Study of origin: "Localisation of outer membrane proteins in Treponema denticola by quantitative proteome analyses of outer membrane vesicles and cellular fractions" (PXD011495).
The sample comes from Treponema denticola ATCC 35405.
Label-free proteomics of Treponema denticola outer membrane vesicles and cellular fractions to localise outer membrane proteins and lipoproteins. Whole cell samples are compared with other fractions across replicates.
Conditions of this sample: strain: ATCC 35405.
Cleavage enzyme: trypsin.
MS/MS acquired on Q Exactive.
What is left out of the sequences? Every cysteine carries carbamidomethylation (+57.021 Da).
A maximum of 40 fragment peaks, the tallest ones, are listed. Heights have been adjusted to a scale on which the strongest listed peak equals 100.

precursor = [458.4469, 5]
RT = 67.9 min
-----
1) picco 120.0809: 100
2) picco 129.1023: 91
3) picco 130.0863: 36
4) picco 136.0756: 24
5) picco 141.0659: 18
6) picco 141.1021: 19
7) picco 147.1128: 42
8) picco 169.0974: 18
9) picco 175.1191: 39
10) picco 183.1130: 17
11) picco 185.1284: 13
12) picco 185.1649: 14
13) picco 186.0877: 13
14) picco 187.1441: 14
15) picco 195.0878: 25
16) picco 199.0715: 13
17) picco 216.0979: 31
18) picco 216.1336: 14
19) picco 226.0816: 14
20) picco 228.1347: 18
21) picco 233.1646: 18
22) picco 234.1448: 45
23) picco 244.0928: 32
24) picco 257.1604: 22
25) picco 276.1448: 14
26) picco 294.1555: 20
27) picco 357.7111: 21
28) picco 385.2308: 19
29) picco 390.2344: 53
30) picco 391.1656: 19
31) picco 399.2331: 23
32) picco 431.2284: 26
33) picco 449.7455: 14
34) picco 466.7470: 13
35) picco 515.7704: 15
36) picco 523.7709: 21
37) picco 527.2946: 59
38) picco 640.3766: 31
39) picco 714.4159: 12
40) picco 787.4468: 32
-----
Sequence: KKATLDGM(ox)ANVLNEFLHGVSK - confident, 99%
Measured neutral mass: 2287.198 Da; Order not fixed by the main ion series: A3-G7, V11-L12, N13-E14, G18-V19
Peak assignments:
| m/z | ion |
|---|---|
| 120.0809 | imm F |
| 129.1023 | b2++ |
| 130.0863 | y1-NH3 |
| 147.1128 | y1 |
| 186.0877 | internal AN |
| 195.0878 | internal HG |
| 216.0979 | internal NE-CO |
| 216.1336 | y2-H2O |
| 226.0816 | internal NE-H2O |
| 228.1347 | internal LN |
| 234.1448 | y2 |
| 244.0928 | internal NE |
| 294.1555 | internal HGV |
| 357.7111 | b7++ |
| 390.2344 | y4 |
| 431.2284 | b8++ |
| 449.7455 | y8-H2O++ |
| 466.7470 | b9++ |
| 515.7704 | y9++ |
| 523.7709 | b10++ |
| 527.2946 | y5 |
| 640.3766 | y6 |
| 714.4159 | b7 |
| 787.4468 | y7 |